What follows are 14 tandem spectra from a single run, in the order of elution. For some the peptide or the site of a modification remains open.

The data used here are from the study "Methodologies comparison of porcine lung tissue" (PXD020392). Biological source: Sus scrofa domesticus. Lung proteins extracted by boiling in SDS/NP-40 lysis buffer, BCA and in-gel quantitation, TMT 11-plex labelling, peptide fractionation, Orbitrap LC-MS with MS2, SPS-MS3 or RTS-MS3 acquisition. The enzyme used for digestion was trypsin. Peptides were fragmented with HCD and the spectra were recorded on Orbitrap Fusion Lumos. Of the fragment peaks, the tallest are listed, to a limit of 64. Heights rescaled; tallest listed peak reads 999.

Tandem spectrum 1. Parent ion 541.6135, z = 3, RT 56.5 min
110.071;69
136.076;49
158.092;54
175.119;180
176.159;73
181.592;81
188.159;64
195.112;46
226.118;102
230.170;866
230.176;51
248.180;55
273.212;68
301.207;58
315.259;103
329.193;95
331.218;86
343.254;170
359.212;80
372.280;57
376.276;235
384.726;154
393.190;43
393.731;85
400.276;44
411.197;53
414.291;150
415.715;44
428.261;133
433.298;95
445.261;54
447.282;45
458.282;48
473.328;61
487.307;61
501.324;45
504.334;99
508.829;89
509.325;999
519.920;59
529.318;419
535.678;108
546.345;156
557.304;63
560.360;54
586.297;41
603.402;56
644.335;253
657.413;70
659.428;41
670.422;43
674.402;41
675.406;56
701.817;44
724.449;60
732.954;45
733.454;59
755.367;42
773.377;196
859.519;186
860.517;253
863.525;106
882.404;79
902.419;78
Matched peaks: 175.119: y1, 393.190: y3, 755.367: y11++, 657.413: b4, 393.731: b5++, 158.092: y1-NH3, 329.193: y3-CH4SO, 428.261: y4-CH4SO, 557.304: y5-CH4SO, 644.335: y6-CH4SO, 773.377: y7-CH4SO, 902.419: y8-CH4SO, 384.726: b5-H2O++, 230.170: whole tag
Possible identities:
- LADK(+229.16)EESEVAM(+15.99)R: possible, 45%
- anything else: possible, 55%
Precursor neutral mass: 1621.819 Da

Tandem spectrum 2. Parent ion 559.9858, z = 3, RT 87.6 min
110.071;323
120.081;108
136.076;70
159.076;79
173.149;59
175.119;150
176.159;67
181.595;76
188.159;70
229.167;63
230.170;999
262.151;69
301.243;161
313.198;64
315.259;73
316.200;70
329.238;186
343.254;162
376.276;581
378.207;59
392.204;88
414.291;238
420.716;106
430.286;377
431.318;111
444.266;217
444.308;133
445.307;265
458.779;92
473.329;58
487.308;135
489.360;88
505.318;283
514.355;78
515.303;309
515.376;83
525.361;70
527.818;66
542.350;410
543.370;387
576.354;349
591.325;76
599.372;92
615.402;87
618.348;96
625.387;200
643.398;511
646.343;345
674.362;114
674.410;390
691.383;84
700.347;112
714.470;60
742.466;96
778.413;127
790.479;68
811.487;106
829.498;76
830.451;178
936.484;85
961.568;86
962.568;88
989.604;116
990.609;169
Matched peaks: 376.276: y1, 505.318: y2, 576.354: y3, 691.383: y4, 778.413: y5, 936.484: y7, 343.254: b1, 414.291: b2, 542.350: b3, 643.398: b4, 742.466: b5, 829.498: b6, 487.308: y2-H2O, 674.362: y4-NH3, 625.387: b4-H2O, 811.487: b6-H2O, 315.259: a1, 514.355: a3, 615.402: a4, 714.470: a5, 230.170: whole tag
Possible identities:
- (+229.16)-LAQTVSASDAEK(+229.16): confident, 99%
Precursor mass error: +0.3 ppm
Precursor neutral mass: 1676.936 Da
Residues the ladder does not order: none

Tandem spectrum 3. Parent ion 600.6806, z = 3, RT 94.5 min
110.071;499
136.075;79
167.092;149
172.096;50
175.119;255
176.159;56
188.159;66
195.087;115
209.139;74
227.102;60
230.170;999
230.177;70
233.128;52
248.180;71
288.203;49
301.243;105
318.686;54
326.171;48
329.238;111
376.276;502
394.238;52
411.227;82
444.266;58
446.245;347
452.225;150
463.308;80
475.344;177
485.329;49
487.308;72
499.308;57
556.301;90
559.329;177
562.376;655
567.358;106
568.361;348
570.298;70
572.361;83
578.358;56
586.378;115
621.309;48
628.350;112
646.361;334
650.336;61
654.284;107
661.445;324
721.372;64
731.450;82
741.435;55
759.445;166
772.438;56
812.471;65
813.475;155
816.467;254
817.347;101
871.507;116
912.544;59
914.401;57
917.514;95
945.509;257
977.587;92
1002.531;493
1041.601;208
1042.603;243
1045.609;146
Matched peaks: 376.276: y1, 475.344: y2, 562.376: y3, 661.445: y4, 446.245: b2, 559.329: b3, 646.361: b4, 759.445: b5, 816.467: b6, 945.509: b7, 1002.531: b8, 570.298: b9++, 628.350: b4-H2O, 741.435: b5-H2O, 731.450: a5, 917.514: a7, 167.092: internal GH-CO, 195.087: internal GH, 110.071: imm. H, 230.170: whole tag
Possible identities:
- (+229.16)-TDISLGEGHVSVK(+229.16): confident, 99%
Precursor mass error: +0.3 ppm
Precursor neutral mass: 1799.020 Da
Residues the ladder does not order: T1-D2

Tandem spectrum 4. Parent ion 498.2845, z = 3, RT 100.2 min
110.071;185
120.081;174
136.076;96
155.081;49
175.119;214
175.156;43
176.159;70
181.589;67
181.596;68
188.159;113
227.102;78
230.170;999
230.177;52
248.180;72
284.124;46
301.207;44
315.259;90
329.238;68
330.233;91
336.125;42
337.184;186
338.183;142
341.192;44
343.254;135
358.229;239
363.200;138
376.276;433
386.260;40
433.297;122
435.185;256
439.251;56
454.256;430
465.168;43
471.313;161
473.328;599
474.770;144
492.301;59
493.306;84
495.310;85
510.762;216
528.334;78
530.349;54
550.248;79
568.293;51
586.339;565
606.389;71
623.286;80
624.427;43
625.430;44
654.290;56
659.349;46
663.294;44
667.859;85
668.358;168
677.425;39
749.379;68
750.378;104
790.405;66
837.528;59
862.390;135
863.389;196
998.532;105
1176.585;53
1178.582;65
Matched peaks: 376.276: y1, 473.328: y2, 454.256: y6++, 358.229: b1, 471.313: b2, 586.339: b3, 330.233: a1, 435.185: internal LSPD(+21.98), 230.170: whole tag
Possible identities:
- (+229.16)-QLDLSPDPK(+229.16) + a sodium ion in place of a proton (+21.982 Da) (site open): probable, 90%
Precursor neutral mass: 1491.832 Da

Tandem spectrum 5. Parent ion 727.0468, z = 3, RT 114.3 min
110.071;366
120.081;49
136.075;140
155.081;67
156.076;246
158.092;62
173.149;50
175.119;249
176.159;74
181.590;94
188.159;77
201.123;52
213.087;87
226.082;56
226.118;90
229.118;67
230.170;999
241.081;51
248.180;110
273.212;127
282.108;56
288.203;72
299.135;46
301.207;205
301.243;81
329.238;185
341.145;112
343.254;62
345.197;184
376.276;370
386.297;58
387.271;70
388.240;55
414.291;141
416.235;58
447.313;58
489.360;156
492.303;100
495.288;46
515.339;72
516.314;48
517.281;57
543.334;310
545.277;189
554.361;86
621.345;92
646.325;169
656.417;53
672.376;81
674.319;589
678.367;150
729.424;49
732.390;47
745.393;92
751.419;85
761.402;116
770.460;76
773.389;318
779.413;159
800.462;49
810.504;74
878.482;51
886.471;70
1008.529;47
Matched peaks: 175.119: y1, 288.203: y2, 387.271: y3, 516.314: y4, 729.424: y6, 800.462: y7, 329.238: b1, 492.303: b2, 621.345: b3, 678.367: b4, 779.413: b5, 878.482: b6, 158.092: y1-NH3, 761.402: b5-H2O, 301.243: a1, 751.419: a5, 136.075: imm. Y, 230.170: whole tag
Possible identities:
- (+229.16)-VYEGTVEENQANVEVLR via the M+1 peak: confident, 99%
Precursor neutral mass: 2178.119 Da (M+1 peak)
Residues the ladder does not order: E7-Q10, N12-V13

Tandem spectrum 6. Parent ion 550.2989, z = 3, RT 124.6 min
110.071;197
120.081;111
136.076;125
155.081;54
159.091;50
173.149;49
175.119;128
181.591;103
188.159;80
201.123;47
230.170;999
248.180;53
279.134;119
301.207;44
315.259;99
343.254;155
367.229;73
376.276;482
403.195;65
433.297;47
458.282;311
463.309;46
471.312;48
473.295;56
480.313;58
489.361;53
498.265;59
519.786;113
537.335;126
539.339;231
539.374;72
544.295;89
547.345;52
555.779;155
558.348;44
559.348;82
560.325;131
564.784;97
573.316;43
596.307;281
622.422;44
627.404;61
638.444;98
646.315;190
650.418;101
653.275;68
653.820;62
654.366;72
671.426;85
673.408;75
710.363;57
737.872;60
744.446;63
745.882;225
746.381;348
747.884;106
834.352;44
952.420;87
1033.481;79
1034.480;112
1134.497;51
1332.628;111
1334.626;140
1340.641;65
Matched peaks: 376.276: y1, 539.339: y2, 654.366: y3, 403.195: y4++, 596.307: y8++, 653.820: y9++, 343.254: b1, 458.282: b2, 315.259: a1, 544.295: precursor-H2O+++, 136.076: imm. Y, 230.170: whole tag
Possible identities:
- (+229.16)-LDVTSVEDYK(+229.16) with a sodium ion in place of a proton (+21.982 Da); the site is not settled: probable, 90%
Precursor neutral mass: 1647.875 Da

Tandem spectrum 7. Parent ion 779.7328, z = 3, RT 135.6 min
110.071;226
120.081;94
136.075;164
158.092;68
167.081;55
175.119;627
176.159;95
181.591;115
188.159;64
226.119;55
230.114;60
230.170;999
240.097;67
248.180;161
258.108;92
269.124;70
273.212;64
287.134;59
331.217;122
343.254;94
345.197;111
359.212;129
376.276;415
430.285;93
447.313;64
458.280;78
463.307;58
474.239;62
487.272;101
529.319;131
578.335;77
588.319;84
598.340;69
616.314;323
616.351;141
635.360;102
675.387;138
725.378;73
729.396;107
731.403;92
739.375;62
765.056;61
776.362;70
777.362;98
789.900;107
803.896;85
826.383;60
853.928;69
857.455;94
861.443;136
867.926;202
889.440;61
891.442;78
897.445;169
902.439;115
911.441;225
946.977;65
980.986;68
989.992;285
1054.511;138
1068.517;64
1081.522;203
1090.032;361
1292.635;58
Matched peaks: 175.119: y1, 731.403: y6, 861.443: y14++, 989.992: y16++, 359.212: b1, 487.272: b2, 616.314: b3, 729.396: b4, 857.455: b5, 158.092: y1-NH3, 287.134: y2-NH3, 980.986: y16-H2O++, 331.217: a1, 588.319: a3, 230.170: whole tag
Possible identities:
- (+229.16)-EQELQQTLQQEQSVLER, carrying a sodium ion in place of a proton (+21.982 Da) at an undetermined site: possible, 40%
- anything else: possible, 60%
Precursor neutral mass: 2336.177 Da

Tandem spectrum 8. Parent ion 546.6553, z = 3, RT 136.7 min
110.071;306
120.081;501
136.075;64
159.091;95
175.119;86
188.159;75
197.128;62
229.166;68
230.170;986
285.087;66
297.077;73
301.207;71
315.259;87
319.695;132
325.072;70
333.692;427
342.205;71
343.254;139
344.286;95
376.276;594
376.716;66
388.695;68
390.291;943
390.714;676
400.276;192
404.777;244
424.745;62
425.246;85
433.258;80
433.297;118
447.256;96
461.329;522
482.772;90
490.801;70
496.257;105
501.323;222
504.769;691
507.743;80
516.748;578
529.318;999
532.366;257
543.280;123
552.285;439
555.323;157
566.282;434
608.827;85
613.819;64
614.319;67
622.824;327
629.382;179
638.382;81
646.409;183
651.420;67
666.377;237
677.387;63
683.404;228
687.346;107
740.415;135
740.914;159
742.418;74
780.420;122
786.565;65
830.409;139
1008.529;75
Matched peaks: 376.276: y1, 786.565: y5, 490.801: y7++, 555.323: y8++, 301.207: b1, 529.318: b3, 501.323: a3, 230.170: whole tag
Possible identities:
- (+229.16)-ALDEGDIALLK(+229.16) plus a sodium ion in place of a proton (+21.982 Da), site not determined: probable, 90%
Precursor neutral mass: 1636.944 Da

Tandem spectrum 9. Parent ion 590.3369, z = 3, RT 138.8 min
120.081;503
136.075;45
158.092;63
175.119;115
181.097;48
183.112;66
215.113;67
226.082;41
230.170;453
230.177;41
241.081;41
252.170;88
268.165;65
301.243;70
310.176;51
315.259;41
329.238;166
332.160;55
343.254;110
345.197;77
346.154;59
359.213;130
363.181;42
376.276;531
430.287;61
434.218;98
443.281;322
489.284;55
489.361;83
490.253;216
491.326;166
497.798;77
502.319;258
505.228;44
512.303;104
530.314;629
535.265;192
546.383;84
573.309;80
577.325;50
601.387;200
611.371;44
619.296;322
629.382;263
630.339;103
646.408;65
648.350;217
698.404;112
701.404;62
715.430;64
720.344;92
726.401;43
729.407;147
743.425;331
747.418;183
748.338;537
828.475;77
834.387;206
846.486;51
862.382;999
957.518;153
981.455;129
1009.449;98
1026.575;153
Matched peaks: 175.119: y1, 363.181: y3, 434.218: y4, 535.265: y5, 648.350: y6, 747.418: y7, 846.486: y8, 1026.575: y10, 329.238: b1, 443.281: b2, 530.314: b3, 629.382: b4, 743.425: b5, 158.092: y1-NH3, 215.113: y2-NH3, 346.154: y3-NH3, 630.339: y6-H2O, 729.407: y7-H2O, 828.475: y8-H2O, 512.303: b3-H2O, 611.371: b4-H2O, 726.401: b5-NH3, 301.243: a1, 502.319: a3, 601.387: a4, 715.430: a5, 230.170: whole tag
Possible identities:
- (+229.16)-VNSVNPT(-18.01)VVLTAMGR: probable, 85%
- anything else: unlikely, 15%
Precursor mass error: +1.2 ppm
Precursor neutral mass: 1767.989 Da
Residues the ladder does not order: P6-T7, M13-G14

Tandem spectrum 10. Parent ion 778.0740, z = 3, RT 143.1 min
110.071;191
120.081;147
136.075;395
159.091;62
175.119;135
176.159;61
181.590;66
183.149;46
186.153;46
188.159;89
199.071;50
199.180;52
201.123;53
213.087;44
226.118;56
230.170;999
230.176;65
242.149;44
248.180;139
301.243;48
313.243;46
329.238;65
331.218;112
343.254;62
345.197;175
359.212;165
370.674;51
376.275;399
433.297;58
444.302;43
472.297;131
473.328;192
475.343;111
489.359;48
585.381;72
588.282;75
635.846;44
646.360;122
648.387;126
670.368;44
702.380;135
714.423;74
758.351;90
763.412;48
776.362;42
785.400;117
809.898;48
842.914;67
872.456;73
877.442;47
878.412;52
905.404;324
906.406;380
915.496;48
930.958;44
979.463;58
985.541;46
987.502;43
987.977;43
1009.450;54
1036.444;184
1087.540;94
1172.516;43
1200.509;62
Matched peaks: 376.275: y1, 648.387: y4, 763.412: y5, 809.898: y13++, 930.958: y15++, 987.502: y16++, 359.212: b1, 472.297: b2, 585.381: b3, 714.423: b4, 915.496: b6, 331.218: a1, 444.302: a2, 120.081: imm. F, 230.170: whole tag
Possible identities:
- (+229.16)-ELLESNFTLVGDDGTNK(+229.16) with a sodium ion in place of a proton (+21.982 Da); the site is not settled: probable, 90%
Precursor neutral mass: 2331.200 Da

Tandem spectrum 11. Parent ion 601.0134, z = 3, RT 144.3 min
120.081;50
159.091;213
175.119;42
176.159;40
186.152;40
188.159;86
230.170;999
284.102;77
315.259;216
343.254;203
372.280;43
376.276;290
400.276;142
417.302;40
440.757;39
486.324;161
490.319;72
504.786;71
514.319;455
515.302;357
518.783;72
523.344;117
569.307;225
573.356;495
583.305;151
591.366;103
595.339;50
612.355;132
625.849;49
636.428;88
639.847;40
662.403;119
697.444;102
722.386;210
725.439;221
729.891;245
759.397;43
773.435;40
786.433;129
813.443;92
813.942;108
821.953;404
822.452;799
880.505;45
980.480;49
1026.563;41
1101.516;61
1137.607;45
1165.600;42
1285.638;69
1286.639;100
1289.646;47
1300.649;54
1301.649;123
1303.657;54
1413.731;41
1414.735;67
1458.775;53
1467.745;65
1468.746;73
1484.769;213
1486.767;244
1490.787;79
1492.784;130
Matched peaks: 376.276: y1, 523.344: y2, 636.428: y3, 400.276: b2, 518.783: b7++, 1165.600: b8, 583.305: b8++, 639.847: b9++, 372.280: a2, 1137.607: a8, 595.339: precursor-NH3+++, 120.081: imm. F, 230.170: whole tag
Possible identities:
- (+229.16)-GLELERSELFK(+229.16) + a sodium ion in place of a proton (+21.982 Da) (site open): unlikely, 25%
- (+229.16)-LGELERSELFK(+229.16) + a sodium ion in place of a proton (+21.982 Da) (site open): unlikely, 15%
- anything else: possible, 60%
Precursor neutral mass: 1800.018 Da

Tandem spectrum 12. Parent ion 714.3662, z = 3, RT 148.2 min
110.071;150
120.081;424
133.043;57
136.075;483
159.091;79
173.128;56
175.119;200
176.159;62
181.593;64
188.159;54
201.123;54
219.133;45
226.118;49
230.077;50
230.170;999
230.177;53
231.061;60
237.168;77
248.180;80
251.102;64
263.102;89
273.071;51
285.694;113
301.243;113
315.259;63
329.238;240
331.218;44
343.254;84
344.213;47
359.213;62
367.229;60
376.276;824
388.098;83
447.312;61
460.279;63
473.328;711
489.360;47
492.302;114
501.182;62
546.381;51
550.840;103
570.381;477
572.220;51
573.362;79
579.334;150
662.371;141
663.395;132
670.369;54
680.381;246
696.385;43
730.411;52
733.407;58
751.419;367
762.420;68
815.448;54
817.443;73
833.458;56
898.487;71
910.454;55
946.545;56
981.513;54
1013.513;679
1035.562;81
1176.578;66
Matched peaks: 376.276: y1, 473.328: y2, 237.168: y2++, 570.381: y3, 285.694: y3++, 730.411: y4, 817.443: y5, 329.238: b1, 492.302: b2, 579.334: b3, 680.381: b4, 751.419: b5, 898.487: b6, 1013.513: b7, 1176.578: b8, 662.371: b4-H2O, 733.407: b5-H2O, 301.243: a1, 251.102: internal YS, 263.102: internal FD, 120.081: imm. F, 133.043: imm. C(cam), 136.075: imm. Y, 230.170: whole tag
Possible identities:
- (+229.16)-VYSTAFDYFSC(+57.02)PPK(+229.16) via the M+1 peak: confident, 99%
Precursor neutral mass: 2140.077 Da (M+1 peak)
Residues the ladder does not order: none

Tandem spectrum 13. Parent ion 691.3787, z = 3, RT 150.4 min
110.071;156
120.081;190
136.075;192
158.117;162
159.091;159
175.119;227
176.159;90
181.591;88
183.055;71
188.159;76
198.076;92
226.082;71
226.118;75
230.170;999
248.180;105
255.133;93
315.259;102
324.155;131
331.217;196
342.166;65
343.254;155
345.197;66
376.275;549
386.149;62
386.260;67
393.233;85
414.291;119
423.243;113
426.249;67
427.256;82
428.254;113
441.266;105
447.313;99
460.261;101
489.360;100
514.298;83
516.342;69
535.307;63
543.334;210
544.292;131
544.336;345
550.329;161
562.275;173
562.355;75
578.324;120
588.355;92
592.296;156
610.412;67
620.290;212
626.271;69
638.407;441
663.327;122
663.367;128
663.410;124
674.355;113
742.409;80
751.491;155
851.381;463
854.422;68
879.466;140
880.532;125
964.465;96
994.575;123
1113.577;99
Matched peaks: 175.119: y1, 626.271: y4, 851.381: y6, 964.465: y7, 331.217: b1, 638.407: b4, 751.491: b5, 880.532: b6, 994.575: b7, 610.412: a4, 386.149: internal PQC(+57.02), 136.075: imm. Y, 230.170: whole tag
Possible identities:
- (+229.16)-TPPLLENILPQC(+57.02)YQR via the M+1 peak: confident, 99%
Precursor neutral mass: 2071.114 Da (M+1 peak)
Residues the ladder does not order: P2-L4, P10-Q11, C12-Q14

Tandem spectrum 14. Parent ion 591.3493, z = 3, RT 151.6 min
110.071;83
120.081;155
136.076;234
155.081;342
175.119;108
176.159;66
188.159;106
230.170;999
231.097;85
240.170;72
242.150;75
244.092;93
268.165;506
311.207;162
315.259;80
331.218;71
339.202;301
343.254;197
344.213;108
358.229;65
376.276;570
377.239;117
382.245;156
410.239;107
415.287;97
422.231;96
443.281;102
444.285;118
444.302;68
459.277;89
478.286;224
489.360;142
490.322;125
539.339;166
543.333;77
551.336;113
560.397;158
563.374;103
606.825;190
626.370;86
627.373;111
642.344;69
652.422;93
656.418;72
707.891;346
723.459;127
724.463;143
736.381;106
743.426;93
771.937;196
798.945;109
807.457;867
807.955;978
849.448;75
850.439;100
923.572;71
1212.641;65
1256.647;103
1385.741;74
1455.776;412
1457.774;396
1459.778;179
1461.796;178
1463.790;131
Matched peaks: 376.276: y1, 489.360: y2, 560.397: y3, 923.572: y6, 743.426: y11++, 358.229: b2, 459.277: b3, 736.381: b5, 1212.641: b9, 136.076: imm. Y, 230.170: whole tag
Possible identities:
- (+229.16)-GATYNIIVEALK(+229.16), carrying a sodium ion in place of a proton (+21.982 Da) at an undetermined site: possible, 40%
- anything else: possible, 60%
Precursor neutral mass: 1771.026 Da